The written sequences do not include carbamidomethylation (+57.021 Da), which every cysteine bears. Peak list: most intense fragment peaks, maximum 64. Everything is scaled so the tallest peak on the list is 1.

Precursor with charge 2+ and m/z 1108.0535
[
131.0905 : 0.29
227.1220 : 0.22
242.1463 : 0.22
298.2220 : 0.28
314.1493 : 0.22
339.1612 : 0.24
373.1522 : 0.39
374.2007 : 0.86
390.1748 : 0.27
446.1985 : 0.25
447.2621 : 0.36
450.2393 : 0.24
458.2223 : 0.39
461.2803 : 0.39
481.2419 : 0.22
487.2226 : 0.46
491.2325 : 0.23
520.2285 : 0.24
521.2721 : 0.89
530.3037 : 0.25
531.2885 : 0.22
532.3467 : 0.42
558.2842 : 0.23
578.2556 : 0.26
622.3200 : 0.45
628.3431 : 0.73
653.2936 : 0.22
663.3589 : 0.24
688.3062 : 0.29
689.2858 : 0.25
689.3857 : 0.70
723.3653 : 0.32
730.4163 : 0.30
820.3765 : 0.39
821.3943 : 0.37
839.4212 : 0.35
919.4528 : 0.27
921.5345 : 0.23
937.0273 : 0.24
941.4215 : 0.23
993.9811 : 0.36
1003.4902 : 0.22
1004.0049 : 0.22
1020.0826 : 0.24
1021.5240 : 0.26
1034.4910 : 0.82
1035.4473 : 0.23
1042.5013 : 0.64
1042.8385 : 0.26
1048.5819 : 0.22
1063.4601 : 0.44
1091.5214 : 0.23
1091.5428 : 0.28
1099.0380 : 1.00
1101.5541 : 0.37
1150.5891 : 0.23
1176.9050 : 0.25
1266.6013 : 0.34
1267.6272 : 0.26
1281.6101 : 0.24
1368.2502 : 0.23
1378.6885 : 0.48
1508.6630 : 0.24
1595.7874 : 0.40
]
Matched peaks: 374.2007: y3+ +NQL | 521.2721: y4+ +F | 622.3200: y5+ +T | 723.3653: y6+ +T | 461.2803: b4+ | 689.3857: b6+ +VE | 1021.5240: b9+ +GFQ | 1150.5891: b10+ +E | 1378.6885: b12+ +DL | 820.3765: y7-NH3+ | 1099.0380: p-H2O++ | 390.1748: internal-FNQ | 447.2621: internal-LAYV
Call: LLAYVEGFQEDLNTTFNQL
Confidence in the match: 0.99
Close rivals: none in contention
Elemental formula: C101H151N23O33
Calculated monoisotopic mass: 2214.0845 Da
Precursor mass error: +3.6 ppm
Cleavages seen: 9 of 18
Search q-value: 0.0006
Protein match: Gem-associated protein 4 (GEMIN4, P57678)
Measured neutral mass: 2214.092 Da
Order taken from the database: L1-Y4, V5-E6, G7-Q9, D11-L12, N17-L19

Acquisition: The sample is from Homo sapiens. Conditions of this sample: strain: FreeStyle 293-F; material: cells; treatment: glucagon (1-29); dose: 1 µM; time: 10 min. Protein digestion was performed with trypsin.